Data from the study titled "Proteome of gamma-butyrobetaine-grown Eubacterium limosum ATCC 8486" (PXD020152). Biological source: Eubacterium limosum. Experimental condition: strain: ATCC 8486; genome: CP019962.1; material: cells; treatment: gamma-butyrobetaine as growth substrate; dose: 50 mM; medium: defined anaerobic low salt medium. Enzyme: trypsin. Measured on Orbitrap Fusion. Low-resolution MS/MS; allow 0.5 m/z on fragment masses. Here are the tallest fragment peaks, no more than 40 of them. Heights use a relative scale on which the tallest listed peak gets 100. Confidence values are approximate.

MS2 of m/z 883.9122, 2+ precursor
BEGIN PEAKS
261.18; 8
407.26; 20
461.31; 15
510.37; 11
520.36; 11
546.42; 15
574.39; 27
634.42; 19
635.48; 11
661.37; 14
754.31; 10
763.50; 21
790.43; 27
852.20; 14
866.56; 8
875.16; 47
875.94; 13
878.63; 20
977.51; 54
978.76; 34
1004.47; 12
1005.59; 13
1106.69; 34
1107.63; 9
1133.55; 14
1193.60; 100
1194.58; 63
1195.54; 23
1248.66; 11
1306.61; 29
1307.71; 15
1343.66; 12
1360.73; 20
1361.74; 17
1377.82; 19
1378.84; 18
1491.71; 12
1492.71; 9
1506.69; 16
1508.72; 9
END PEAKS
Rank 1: M(+15.99)LEALSEVDENLMEK (prob. 99%)
Mods: oxidation on M1
Bonds covered: 12 of 14
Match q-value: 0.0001
Measured neutral mass: 1765.810 Da
Peak assignments:
1193.60 y10
1194.58 y10 iso1
977.51 y8
875.16 precursor-H2O++
1106.69 y9
1306.61 y11
790.43 b7
574.39 b5
763.50 y6
1360.73 b12
407.26 y3
878.63 y7
634.42 y5
1377.82 y12
1378.84 y12 iso1
1361.74 b12 iso1
1506.69 y13
461.31 b4
546.42 a5
1307.71 y11 iso1
661.37 b6
1133.55 b10
1004.47 b9
1343.66 b12-NH3
1491.71 b13
520.36 y4
1492.71 b13 iso1
1107.63 y9 iso1
261.18 b2